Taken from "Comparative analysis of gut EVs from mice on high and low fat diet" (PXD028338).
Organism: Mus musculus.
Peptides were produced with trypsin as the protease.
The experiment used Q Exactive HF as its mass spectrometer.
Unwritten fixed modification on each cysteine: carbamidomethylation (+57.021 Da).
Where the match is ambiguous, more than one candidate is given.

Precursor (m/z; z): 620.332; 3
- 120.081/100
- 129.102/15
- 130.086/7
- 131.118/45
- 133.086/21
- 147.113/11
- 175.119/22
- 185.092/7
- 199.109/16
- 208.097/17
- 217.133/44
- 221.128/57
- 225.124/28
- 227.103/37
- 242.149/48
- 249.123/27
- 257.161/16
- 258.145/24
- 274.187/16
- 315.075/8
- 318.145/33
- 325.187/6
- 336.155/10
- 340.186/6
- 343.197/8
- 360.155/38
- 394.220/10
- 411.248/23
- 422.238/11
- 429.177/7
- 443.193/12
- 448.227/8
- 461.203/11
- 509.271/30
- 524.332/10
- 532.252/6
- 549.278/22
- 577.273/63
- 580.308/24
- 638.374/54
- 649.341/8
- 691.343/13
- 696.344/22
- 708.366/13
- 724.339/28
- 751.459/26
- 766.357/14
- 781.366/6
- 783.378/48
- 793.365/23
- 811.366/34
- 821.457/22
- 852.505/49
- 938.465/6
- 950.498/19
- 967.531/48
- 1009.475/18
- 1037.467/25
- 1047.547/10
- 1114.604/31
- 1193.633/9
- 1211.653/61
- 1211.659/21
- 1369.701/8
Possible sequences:
* LQTFSAPFDTINLHVR - almost certain, 99%
Chemical formula: C85H131N23O24 | Theoretical neutral mass: 1857.9737 Da | Share of listed intensity explained: 44% | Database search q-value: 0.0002 | Protein's organism: Mus musculus | Measured neutral mass: 1857.974 Da | Order not shown by the fragments: L1-Q2, F4-A6
Ion assignments:
- 120.081/100 <immonium F>
- 129.102/15 <?>
- 130.086/7 <?>
- 131.118/45 <?>
- 133.086/21 <?>
- 147.113/11 <?>
- 175.119/22 <y1>
- 185.092/7 <?>
- 199.109/16 <?>
- 208.097/17 <?>
- 217.133/44 <?>
- 221.128/57 <?>
- 225.124/28 <b2-NH3>
- 227.103/37 <?>
- 242.149/48 <b2>
- 249.123/27 <?>
- 257.161/16 <y2-NH3>
- 258.145/24 <?>
- 274.187/16 <y2>
- 315.075/8 <?>
- 318.145/33 <internal TFS-H2O>
- 325.187/6 <b3-H2O>
- 336.155/10 <internal TFS>
- 340.186/6 <?>
- 343.197/8 <b3>
- 360.155/38 <internal PFD>
- 394.220/10 <y3-NH3>
- 411.248/23 <y3>
- 422.238/11 <?>
- 429.177/7 <?>
- 443.193/12 <?>
- 448.227/8 <?>
- 461.203/11 <internal PFDT>
- 509.271/30 <?>
- 524.332/10 <y4>
- 532.252/6 <?>
- 549.278/22 <?>
- 577.273/63 <?>
- 580.308/24 <?>
- 638.374/54 <y5>
- 649.341/8 <?>
- 691.343/13 <?>
- 696.344/22 <?>
- 708.366/13 <?>
- 724.339/28 <?>
- 751.459/26 <y6>
- 766.357/14 <?>
- 781.366/6 <?>
- 783.378/48 <?>
- 793.365/23 <?>
- 811.366/34 <?>
- 821.457/22 <?>
- 852.505/49 <y7>
- 938.465/6 <?>
- 950.498/19 <y8-NH3>
- 967.531/48 <y8>
- 1009.475/18 <?>
- 1037.467/25 <?>
- 1047.547/10 <?>
- 1114.604/31 <y9>
- 1193.633/9 <y10-H2O>
- 1211.653/61 <y10>
- 1211.659/21 <?>
- 1369.701/8 <?>